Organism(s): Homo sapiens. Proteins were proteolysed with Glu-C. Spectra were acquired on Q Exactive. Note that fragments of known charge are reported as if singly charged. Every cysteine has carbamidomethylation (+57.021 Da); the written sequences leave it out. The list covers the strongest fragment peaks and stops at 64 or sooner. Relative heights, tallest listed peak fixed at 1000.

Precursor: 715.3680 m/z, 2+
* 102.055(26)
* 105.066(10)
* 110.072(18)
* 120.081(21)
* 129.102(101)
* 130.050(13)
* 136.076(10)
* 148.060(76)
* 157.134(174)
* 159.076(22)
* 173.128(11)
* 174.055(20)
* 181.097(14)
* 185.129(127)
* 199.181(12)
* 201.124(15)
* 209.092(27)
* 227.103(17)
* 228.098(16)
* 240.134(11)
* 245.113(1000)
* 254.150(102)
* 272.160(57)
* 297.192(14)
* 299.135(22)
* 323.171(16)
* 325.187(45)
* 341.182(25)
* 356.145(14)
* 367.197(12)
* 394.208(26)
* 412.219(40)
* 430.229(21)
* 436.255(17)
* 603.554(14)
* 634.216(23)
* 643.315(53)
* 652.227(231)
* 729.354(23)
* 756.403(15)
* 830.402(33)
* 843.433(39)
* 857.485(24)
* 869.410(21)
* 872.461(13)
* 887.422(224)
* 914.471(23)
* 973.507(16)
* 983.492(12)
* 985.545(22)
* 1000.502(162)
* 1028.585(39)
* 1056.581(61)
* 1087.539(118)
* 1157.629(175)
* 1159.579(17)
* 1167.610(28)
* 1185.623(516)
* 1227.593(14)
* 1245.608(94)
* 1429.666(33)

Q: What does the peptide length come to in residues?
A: Length: 14 residues.

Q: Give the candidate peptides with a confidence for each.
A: ALSASLGTRQAEPE
Posterior probability: 99%

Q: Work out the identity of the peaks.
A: 148.060 (y1 +E) | 245.113 (y2 +P) | 729.354 (y6) | 830.402 (y7 +T) | 887.422 (y8 +G) | 1000.502 (y9 +L) | 1087.539 (y10 +S) | 1245.608 (y12 +SA) | 185.129 (b2 +AL) | 272.160 (b3 +S) | 430.229 (b5 +AS) | 857.485 (b9) | 985.545 (b10 +Q) | 1056.581 (b11 +A) | 1185.623 (b12 +E) | 130.050 (y1-H2O) | 227.103 (y2-H2O) | 356.145 (y3-H2O) | 869.410 (y8-H2O) | 1227.593 (y12-H2O) | 254.150 (b3-H2O) | 325.187 (b4-H2O) | 412.219 (b5-H2O) | 1167.610 (b12-H2O) | 157.134 (a2) | 1028.585 (a11) | 1157.629 (a12) | 159.076 (internal-SA) | 173.128 (internal-LS-CO) | 201.124 (internal-LS) | 102.055 (imm(E))

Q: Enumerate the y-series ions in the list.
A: y1, y2, y6, y7, y8, y9, y10 and y12.

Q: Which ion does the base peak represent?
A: The peak at m/z 245.113 comes from y2, that is, the last 2 residues (PE), charge 1+.